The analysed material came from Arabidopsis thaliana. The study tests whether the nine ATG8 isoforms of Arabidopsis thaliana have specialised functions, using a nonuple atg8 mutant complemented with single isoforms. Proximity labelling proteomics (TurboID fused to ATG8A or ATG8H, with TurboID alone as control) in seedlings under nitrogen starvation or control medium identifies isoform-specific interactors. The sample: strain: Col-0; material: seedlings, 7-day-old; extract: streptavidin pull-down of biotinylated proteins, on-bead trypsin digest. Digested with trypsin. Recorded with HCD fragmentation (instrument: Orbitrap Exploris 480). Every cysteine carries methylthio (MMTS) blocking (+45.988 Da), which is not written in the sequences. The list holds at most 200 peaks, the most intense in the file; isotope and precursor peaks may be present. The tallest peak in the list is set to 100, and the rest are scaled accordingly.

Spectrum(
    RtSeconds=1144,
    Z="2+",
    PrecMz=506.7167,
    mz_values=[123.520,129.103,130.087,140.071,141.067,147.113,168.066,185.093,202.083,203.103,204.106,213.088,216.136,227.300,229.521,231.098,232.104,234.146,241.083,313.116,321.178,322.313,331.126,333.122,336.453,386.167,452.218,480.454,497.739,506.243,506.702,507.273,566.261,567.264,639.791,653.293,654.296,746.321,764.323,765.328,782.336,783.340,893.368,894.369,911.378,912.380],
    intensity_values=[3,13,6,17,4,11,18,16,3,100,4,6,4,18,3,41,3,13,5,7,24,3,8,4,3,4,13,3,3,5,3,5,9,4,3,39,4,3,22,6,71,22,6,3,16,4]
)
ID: TEESNMSSK (0.99)
Calculated monoisotopic mass: 1011.4179 Da
Mass error: +0.9 ppm
Explained intensity: 80%
Backbone bonds with an ion: 8 of 8
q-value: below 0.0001
Neutral mass: 1011.419 Da
Order not fixed by the main ion series: none
Assigned peaks:
147.113  y1
234.146  y2
321.178  y3
452.218  y4
566.261  y5
653.293  y6
782.336  y7
911.378  y8
231.098  b2
129.103  y1-H2O
130.087  y1-NH3
216.136  y2-H2O
764.323  y7-H2O
893.368  y8-H2O
213.088  b2-H2O
203.103  a2
202.083  int(SN)
313.116  int(ESN-H2O)
331.126  int(ESN)
333.122  int(SNM)
204.106  a2 isotope
232.104  b2 isotope
567.264  y5 isotope
654.296  y6 isotope
765.328  y7-H2O isotope
783.340  y7 isotope
894.369  y8-H2O isotope
912.380  y8 isotope